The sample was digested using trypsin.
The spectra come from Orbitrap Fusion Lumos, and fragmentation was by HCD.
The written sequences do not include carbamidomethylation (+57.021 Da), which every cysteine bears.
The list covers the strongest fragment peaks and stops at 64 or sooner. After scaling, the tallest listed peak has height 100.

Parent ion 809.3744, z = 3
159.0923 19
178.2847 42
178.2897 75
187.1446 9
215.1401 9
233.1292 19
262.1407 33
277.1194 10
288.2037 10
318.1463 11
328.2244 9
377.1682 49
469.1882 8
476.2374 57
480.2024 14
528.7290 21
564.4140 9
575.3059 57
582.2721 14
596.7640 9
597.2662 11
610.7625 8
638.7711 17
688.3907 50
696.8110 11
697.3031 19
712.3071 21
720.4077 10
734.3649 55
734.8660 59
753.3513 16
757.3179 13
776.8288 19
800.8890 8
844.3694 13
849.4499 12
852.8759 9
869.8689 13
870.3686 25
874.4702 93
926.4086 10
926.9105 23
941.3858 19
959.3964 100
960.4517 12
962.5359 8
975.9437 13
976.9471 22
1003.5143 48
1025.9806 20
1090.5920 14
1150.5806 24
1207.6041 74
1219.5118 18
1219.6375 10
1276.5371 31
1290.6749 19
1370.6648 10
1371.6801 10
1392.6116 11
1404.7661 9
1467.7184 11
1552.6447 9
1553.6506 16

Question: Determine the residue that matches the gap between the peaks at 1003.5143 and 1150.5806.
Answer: The gap comes to 147.0663. The residue that fits is phenylalanine (F), residue mass 147.0684.

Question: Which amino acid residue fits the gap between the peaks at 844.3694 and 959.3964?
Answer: The distance between the peaks is 115.0270, which fits the residue mass of aspartate (D), 115.0269.

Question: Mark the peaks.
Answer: b8 = 959.3964; y7 = 874.4702; y10 = 1207.6041; y12++ M+1 = 734.8660; y4 = 476.2374; y5 = 575.3059; y12++ = 734.3649; y6 = 688.3907; y3 = 377.1682; y8 = 1003.5143; y2 = 262.1407; b11 = 1276.5371; b14++ M+1 = 870.3686; y9 = 1150.5806; b12++ = 712.3071; b9++ = 528.7290; b8-H2O = 941.3858; b6 = 697.3031; Imm-W = 159.0923; b13++ = 776.8288; b10 = 1219.5118; b11++ = 638.7711; b13 M+1 = 1553.6506; b8++ = 480.2024; b5 = 582.2721; b14++ = 869.8689; b7 = 844.3694; b16++ = 975.9437; y12 = 1467.7184; int(PYG) = 318.1463; b15++ = 926.4086; int(FE) = 277.1194; y11 M+1 = 1371.6801; y11 = 1370.6648; b13 = 1552.6447; b4 = 469.1882

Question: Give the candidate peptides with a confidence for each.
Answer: AMHELDFDPYGFEWLVVDDK
Match confidence: 99%

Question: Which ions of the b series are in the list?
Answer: b4, b5, b6, b7, b8, b9, b10, b11, b12, b13, b14, b15 and b16.